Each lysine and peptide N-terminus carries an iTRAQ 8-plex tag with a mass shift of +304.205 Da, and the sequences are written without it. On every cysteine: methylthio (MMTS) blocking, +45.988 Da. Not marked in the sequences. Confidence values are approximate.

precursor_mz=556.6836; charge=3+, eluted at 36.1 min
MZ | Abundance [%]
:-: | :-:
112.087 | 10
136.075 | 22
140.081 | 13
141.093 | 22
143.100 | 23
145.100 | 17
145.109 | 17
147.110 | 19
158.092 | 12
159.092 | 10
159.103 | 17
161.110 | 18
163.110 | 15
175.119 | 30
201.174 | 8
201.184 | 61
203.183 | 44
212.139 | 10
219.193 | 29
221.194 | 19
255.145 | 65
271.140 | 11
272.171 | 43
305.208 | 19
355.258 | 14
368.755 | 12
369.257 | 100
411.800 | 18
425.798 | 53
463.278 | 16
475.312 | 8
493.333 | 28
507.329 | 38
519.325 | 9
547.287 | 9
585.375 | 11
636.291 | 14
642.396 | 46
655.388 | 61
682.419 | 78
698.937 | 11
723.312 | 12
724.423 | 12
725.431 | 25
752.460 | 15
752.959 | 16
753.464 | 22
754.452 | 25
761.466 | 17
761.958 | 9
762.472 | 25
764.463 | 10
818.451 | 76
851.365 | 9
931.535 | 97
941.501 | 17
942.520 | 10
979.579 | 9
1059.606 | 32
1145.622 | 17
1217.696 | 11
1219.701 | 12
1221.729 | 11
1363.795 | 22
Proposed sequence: KLYVGNIPR (confidence 0.99)
Formula: C63[13C]14H130N20[15N]2O18 | Theoretical neutral mass: 1667.0344 Da | Share of listed intensity explained: 44% | Bonds covered: 7 of 8 | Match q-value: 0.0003 | Order not fixed by the main ion series: V4-G5
Explained peaks:
m/z 112.09: immonium R-NH3
m/z 136.08: immonium Y
m/z 158.09: y1-NH3+
m/z 175.12: y1+
m/z 255.15: y2-NH3+
m/z 271.14: internal VGN
m/z 272.17: y2+
m/z 305.21: intact tag
m/z 369.26: b1++
m/z 425.80: b2++
m/z 507.33: b3++
m/z 585.38: b5++
m/z 642.40: b6++
m/z 655.39: y6+
m/z 698.94: b7++
m/z 818.45: y7+
m/z 931.54: y8+

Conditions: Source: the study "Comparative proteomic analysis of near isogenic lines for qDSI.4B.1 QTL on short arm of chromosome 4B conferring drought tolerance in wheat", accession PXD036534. The sample derives from Triticum aestivum. Sample conditions: strain: near-isogenic line pair qDSI.4B.1-8; material: flag leaf; time: 7 days after anthesis; fraction: 8. Digest: trypsin. Mass spectrometer used: Q Exactive HF.